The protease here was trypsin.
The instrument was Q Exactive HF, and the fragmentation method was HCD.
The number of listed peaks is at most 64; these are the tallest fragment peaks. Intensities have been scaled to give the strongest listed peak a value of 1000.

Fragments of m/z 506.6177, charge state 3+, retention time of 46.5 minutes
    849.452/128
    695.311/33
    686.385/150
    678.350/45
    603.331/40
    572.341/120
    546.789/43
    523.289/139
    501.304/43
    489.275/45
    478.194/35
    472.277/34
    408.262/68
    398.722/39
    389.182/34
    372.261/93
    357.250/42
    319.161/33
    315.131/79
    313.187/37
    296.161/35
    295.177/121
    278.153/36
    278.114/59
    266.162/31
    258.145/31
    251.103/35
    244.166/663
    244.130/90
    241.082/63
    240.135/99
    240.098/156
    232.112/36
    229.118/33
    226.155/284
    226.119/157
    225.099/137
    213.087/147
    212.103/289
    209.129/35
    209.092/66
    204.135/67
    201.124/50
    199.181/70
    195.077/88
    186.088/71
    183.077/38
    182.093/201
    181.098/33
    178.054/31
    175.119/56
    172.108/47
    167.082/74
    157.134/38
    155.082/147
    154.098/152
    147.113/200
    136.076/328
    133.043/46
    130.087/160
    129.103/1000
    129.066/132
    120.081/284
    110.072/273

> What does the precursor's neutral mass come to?
Mass (neutral) 1516.831 Da, computed as (m/z − 1.00728) × 3.

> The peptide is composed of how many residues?
13 residues.

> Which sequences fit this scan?
- QALLDKYNAEKPK (confident)

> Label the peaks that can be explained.
147.113 (y1); 244.166 (y2); 372.261 (y3); 501.304 (y4); 572.341 (y5); 686.385 (y6); 849.452 (y7); 489.275 (y8^2+); 546.789 (y9^2+); 603.331 (y10^2+); 313.187 (b3); 129.103 (y1-H2O); 130.087 (y1-NH3); 226.155 (y2-H2O); 182.093 (b2-H2O); 183.077 (b2-NH3); 295.177 (b3-H2O); 296.161 (b3-NH3); 408.262 (b4-H2O); 523.289 (b5-H2O); 172.108 (a2); 315.131 (NAE internal); 478.194 (YNAE internal); 136.076 (Imm-Y)